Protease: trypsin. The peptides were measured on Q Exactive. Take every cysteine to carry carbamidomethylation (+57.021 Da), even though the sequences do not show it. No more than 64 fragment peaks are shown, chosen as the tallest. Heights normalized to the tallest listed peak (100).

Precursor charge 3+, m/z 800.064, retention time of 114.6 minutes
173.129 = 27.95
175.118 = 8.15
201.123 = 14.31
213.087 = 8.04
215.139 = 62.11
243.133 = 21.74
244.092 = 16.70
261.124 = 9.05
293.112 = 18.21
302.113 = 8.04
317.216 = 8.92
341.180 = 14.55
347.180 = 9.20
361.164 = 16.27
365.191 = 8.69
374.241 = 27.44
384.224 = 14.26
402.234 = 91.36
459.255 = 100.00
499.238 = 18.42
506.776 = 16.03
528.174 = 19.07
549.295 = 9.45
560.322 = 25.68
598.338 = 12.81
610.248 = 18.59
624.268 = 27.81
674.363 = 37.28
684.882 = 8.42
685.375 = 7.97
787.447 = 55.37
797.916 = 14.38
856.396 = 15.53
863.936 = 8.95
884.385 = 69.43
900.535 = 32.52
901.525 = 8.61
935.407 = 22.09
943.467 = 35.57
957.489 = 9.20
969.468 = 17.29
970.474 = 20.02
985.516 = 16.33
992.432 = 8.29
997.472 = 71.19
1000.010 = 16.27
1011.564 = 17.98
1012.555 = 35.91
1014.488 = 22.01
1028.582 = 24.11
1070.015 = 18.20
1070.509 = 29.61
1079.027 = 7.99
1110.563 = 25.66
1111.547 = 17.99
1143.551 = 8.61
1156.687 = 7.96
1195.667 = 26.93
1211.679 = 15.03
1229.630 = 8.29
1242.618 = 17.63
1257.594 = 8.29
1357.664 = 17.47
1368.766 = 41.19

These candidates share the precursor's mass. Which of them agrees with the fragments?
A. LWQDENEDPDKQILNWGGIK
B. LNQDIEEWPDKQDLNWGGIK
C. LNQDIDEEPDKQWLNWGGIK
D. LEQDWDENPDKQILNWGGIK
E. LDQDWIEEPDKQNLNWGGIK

LEQDWDENPDKQILNWGGIK, choice D. Matched b and y fragment ions: 11 for A, 5 for B, 5 for C, 13 for D and 6 for E.

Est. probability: 99%
Ions assigned: 215.139: a2; 787.447: y7; 1368.766: y12; 674.363: y6; 900.535: y8; 1070.509: y18-NH3^2+i; 374.241: y4; 560.322: y5; 1028.582: y9; 1014.488: y17^2; 243.133: b2; 1070.015: y18-NH3^2; 1011.564: y9-NH3; 341.180: int. PDK; 797.916: y14-NH3^2; 863.936: y15^2; 317.216: y3; 684.882: y12^2; 1156.687: y10